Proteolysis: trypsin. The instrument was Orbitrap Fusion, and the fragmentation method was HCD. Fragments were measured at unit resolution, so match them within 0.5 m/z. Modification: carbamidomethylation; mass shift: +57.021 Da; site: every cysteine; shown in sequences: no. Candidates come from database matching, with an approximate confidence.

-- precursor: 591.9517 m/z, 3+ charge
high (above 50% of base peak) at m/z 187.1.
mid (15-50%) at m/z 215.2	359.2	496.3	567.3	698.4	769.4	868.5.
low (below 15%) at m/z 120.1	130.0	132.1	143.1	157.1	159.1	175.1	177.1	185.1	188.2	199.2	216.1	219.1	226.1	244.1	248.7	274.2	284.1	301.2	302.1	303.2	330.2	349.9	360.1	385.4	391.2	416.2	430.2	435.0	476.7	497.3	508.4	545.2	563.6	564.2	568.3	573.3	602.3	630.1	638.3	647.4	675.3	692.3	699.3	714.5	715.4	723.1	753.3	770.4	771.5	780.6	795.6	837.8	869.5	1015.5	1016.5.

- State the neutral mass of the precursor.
  (m/z − 1.00728) × 3 = 1772.833 Da.

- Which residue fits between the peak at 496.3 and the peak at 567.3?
  The two peaks differ by 71.0; this matches alanine (A), residue mass 71.0.

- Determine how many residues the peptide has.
  The peptide has 15 residues.

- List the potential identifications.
  TLDWNEFVAMAHPSR
Certainty: near certain, 99%
Other candidates: none

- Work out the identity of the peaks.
  imm. F at 120.1, y1-H2O at 157.1, imm. W at 159.1, y1 at 175.1, a2 at 187.1, b2 at 215.2, y2-H2O at 244.1, y4²⁺ at 248.7, y5²⁺ or y8-H2O³⁺ at 284.1, a3 at 302.1, b3 at 330.2, y3 at 359.2, y3 iso1 at 360.1, y7²⁺ at 385.4, y4 at 496.3, y4 iso1 at 497.3, y9²⁺ at 508.4, y5 at 567.3, y5 iso1 at 568.3, a5 at 602.3, y11²⁺ at 630.1, y6 at 698.4, y7 at 769.4, y7 iso1 at 770.4, y13²⁺ at 780.6, y8 at 868.5, y8 iso1 at 869.5, y9 at 1015.5, y9 iso1 at 1016.5

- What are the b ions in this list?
  b2 and b3.

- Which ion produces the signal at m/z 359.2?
  The signal at m/z 359.2 corresponds to y3, namely the last 3 residues (PSR), charge 1+.

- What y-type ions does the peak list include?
  y1, y3, y4, y5, y6, y7, y8, y9, y11 and y13.